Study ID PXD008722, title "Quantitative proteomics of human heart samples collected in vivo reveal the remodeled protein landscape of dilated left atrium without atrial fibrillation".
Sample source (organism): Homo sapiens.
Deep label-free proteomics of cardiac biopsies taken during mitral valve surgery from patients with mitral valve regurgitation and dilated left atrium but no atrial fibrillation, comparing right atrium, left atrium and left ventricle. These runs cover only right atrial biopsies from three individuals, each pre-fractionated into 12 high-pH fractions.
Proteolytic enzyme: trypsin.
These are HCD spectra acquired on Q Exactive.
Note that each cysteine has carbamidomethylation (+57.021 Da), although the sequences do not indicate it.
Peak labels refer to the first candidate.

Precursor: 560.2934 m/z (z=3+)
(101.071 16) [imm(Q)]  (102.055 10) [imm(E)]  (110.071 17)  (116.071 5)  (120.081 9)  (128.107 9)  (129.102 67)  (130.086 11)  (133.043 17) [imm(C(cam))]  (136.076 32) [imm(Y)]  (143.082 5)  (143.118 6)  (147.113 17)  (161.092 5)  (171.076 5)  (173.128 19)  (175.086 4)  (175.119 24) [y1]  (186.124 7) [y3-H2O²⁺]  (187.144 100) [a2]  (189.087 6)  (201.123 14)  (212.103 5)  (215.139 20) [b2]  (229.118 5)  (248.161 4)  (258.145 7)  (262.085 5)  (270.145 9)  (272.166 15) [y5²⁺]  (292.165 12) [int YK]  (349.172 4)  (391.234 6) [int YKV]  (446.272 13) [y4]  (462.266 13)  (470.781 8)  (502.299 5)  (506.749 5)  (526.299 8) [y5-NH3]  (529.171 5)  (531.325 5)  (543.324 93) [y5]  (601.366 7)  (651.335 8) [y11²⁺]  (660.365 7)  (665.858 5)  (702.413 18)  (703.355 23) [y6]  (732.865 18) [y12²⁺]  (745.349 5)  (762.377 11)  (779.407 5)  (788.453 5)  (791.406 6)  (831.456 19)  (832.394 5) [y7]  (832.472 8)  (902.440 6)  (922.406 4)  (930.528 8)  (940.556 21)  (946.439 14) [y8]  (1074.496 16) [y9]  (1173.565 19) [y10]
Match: TLYKVQNECPGITR
Certainty: 99%
Modified residues: only the fixed ones
Molecular formula: C72H119N21O23S
Explained intensity: 54%
Bond coverage: 10 of 13
From protein: Carboxypeptidase N catalytic chain (CPN1, P15169)
Organism: Homo sapiens
Residues the ladder does not order: T1-L2, G11-T13